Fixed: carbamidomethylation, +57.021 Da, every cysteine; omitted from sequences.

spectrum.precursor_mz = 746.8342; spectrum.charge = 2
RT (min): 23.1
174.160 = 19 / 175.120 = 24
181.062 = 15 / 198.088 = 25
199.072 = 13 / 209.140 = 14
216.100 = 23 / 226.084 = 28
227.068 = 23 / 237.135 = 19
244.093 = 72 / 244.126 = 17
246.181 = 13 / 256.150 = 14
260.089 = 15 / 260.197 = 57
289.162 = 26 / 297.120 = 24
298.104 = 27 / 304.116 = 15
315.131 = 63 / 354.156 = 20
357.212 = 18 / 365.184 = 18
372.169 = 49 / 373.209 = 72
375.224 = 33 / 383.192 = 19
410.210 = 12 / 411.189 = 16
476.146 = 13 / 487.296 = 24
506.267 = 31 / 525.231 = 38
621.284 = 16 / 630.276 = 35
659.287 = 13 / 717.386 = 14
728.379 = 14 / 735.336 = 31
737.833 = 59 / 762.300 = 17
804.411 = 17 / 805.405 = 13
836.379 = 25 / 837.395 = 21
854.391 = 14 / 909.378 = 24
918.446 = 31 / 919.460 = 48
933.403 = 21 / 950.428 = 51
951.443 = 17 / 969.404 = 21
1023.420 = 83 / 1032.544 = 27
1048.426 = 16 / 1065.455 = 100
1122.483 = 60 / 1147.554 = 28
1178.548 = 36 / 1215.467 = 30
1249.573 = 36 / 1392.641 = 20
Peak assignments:
ion	m/z
y2+	260.197
y3+	375.224
y4+	506.267
y6+	735.336
y7+	836.379
y8+	950.428
y9+	1065.455
y10+	1178.548
y11+	1249.573
b2+	244.093
b3+	315.131
y3-H2O+	357.212
y8-NH3+	933.403
y9-NH3+	1048.426
b2-H2O+	226.084
b2-NH3+	227.068
b3-H2O+	297.120
b3-NH3+	298.104
b4-H2O+	410.210
b4-NH3+	411.189
b5-H2O+	525.231
b9-H2O+	969.404
b11-H2O+	1215.467
a2+	216.100
precursor-H2O++	737.833
int(NDMD)	476.146
Best hit: QDALDNTNDMDLK - 99%
Mods: none
Formula: C59H97N17O26S
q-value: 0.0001
Neutral mass: 1491.654 Da
Order not shown by the fragments: Q1-D2, N8-D9, L12-K13

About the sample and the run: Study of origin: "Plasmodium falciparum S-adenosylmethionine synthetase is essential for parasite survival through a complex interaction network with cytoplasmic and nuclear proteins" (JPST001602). Experimental condition: organism: Plasmodium falciparum; strain: NF54; extract: streptavidin pull-down of biotinylated proteins; method: nanoLC-MS/MS Orbitrap Exploris 480 DDA positive mode. Proteins were cut into peptides with trypsin. Fragmentation was carried out by HCD.